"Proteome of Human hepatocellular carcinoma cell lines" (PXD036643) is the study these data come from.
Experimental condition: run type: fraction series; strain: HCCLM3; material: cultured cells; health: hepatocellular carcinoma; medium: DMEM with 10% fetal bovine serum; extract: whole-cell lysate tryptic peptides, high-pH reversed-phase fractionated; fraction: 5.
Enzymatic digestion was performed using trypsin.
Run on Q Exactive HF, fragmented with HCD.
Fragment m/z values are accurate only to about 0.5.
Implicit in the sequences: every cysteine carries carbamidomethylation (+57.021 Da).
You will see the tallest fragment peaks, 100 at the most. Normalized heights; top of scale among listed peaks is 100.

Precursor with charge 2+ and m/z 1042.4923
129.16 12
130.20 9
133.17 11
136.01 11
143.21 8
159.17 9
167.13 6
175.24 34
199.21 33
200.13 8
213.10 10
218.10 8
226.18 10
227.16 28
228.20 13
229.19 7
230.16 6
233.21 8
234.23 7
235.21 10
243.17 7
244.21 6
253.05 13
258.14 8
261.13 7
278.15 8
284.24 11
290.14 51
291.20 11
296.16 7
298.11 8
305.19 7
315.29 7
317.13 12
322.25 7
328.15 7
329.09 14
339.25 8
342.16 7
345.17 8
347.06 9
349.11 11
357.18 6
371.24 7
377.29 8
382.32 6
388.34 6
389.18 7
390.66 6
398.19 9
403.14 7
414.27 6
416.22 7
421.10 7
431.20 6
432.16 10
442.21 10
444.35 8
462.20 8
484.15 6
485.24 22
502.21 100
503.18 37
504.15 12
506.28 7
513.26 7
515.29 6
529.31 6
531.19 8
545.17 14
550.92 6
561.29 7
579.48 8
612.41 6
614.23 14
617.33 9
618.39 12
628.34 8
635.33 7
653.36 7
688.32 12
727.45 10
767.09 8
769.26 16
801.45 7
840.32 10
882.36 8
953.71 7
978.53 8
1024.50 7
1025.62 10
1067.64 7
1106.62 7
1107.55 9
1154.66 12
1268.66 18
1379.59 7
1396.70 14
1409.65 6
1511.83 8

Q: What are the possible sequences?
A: YNSAHDQNSNLLIEYFR (near certain)

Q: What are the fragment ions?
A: 175.24 (y1), 322.25 (y2), 485.24 (y3), 614.23 (y4), 727.45 (y5), 840.32 (y6), 1067.64 (y8), 1154.66 (y9), 1268.66 (y10), 1396.70 (y11), 1511.83 (y12), 278.15 (b2), 688.32 (b6), 305.19 (y2-17), 1379.59 (y11-17), 261.13 (b2-17), 347.06 (b3-18), 545.17 (a5)

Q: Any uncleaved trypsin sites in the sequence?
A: Zero.

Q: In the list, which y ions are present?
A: y1, y2, y3, y4, y5, y6, y8, y9, y10, y11 and y12.

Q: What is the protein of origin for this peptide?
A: Protein-glutamine gamma-glutamyltransferase 2 (TGM2, P21980), residues 301 to 317.

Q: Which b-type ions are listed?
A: b2 and b6.